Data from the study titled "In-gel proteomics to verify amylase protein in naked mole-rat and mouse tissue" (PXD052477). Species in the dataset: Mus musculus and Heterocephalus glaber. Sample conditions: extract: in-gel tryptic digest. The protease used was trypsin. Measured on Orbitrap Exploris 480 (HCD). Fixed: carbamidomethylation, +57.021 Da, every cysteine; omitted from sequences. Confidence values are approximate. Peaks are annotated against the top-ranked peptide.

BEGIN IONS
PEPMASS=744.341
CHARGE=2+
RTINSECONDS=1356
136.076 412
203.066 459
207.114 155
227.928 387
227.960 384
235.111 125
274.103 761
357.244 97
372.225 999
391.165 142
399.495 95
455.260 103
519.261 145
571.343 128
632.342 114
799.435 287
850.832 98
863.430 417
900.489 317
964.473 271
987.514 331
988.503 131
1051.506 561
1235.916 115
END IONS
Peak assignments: 372.23 = y(3), 519.26 = y(4), 632.34 = y(5), 863.43 = y(8), 964.47 = y(9), 1051.51 = y(10), 203.07 = b(2), 274.10 = b(3), 455.26 = y(4)-CH4SO, 799.44 = y(8)-CH4SO, 987.51 = y(10)-CH4SO, 136.08 = Y immonium
Peptide: SDAYSTGSSLM[Oxidation]PQK [0.99]
Monoisotopic mass: 1486.6610 Da; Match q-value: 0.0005; Cleavage: one end was not made by the enzyme